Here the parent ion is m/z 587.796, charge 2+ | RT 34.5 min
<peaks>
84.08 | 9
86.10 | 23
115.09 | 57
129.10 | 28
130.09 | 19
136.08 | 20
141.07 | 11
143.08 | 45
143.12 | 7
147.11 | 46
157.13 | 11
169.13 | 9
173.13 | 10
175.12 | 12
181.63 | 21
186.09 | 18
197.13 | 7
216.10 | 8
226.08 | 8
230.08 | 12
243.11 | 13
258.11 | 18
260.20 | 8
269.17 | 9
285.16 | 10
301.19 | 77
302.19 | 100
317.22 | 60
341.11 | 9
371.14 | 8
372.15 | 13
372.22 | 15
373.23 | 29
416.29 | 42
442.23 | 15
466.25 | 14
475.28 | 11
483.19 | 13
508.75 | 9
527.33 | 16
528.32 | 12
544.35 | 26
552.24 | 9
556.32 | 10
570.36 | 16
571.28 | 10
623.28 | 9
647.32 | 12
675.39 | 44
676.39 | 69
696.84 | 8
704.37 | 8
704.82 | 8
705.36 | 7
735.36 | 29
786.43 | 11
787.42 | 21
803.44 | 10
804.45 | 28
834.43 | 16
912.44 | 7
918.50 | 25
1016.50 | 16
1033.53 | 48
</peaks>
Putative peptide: AADNQMQVGIK - confident, 99%
PTMs: none | Matched intensity: 37% | Cleavages seen: 9 of 10 | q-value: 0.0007 | Precursor neutral mass: 1173.577 Da
Peak labels: 84.08 imm. K-NH3, 86.10 imm. L/I, 115.09 a2+, 129.10 y1-H2O+, 130.09 y1-NH3+, 143.08 b2+, 147.11 y1+, 258.11 b3+, 260.20 y2+, 285.16 int. QVG, 317.22 y3+, 372.15 b4+, 416.29 y4+, 483.19 b5-NH3+, 527.33 y5-NH3+, 544.35 y5+, 675.39 y6+, 786.43 y7-NH3+, 803.44 y7+

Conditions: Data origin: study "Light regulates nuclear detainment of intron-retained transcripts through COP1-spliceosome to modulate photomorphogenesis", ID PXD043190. The sample comes from Arabidopsis thaliana. Experimental condition: genotype: DCS2 overexpression (YFP tag); treatment: immunoprecipitation bait DCS2 (YFP tag). Proteolysis: trypsin. Acquisition details: instrument Orbitrap Fusion, fragmentation HCD.